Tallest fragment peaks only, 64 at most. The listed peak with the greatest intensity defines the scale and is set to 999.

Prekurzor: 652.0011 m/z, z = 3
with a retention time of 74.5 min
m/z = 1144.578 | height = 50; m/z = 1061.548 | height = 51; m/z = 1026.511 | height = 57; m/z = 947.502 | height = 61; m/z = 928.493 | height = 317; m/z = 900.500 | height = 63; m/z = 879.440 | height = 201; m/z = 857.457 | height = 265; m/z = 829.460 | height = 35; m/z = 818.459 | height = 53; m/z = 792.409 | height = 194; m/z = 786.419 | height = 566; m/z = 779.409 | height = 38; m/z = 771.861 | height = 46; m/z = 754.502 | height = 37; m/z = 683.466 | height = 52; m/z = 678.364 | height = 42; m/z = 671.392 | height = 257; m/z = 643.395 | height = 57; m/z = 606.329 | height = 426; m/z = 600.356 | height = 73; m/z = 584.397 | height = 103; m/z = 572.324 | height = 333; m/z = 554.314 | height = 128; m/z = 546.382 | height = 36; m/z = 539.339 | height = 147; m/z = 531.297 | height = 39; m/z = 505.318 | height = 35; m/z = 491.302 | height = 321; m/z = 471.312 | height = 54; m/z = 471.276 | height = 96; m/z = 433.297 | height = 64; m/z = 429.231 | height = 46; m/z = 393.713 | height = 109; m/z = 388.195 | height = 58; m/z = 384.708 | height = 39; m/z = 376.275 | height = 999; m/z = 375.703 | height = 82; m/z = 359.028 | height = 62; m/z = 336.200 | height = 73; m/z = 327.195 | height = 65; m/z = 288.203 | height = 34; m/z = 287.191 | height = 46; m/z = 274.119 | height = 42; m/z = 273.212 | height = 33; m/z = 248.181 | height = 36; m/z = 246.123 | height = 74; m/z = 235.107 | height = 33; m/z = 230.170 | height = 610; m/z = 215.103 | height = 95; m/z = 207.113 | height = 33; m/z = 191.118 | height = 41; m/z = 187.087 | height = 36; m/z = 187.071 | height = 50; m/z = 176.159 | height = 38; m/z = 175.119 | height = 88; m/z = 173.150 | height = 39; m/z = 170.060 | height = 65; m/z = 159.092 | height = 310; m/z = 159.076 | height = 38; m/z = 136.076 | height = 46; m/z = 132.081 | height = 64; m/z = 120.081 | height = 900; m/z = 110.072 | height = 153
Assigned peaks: 120.081 [F immonium] | 159.076 [DA-CO internal] | 159.092 [W immonium] | 187.071 [DA internal] | 207.113 [FS-CO internal] | 215.103 [VD internal] | 230.170 [tag ion] | 235.107 [FS internal] | 246.123 [SW-CO internal] | 274.119 [SW internal] | 287.191 [b1+] | 376.275 [y1+] | 388.195 [y4-NH3++] | 471.276 [b3+] | 491.302 [y2+] | 554.314 [b4-H2O+] | 572.324 [b4+] | 606.329 [y3+] | 643.395 [a5+] | 671.392 [b5+] | 786.419 [b6+] | 792.409 [y4+] | 829.460 [a7+] | 857.457 [b7+] | 879.440 [y5+] | 900.500 [a8+] | 928.493 [b8+] | 1026.511 [y6+] | 1144.578 [b10-H2O+]
Sequence: [TMT6plex]-GPSTVDAAFSWDDK[TMT6plex] (very high, 99%)
Molecular formula: C82[13C]8H134N18[15N]2O28
Monoisotopic mass: 1952.9886 Da
Error: -3.6 ppm
Explained intensity: 76%
Backbone bonds with an ion: 12 of 13
Source protein: Hemopexin (HPX, F6X1I8)
Taxon: Equus caballus
Order taken from the database: P2-S3

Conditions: Biological source: Equus caballus. Snap-frozen gluteal muscle in RIPA buffer; FASP trypsin digest; C18 desalting; TMT10 labelling, pooled; OFFGEL fractionation into 12 fractions; EASY-nLC 1200 C18 nano-LC; Q Exactive HF-X, top 20 HCD. Sample conditions: strain: Warmblood; material: gluteus medius muscle; mixed groups: myofibrillar myopathy and control horses in one TMT10 set; extract: RIPA buffer protein extract, tryptic peptides. Protease: trypsin.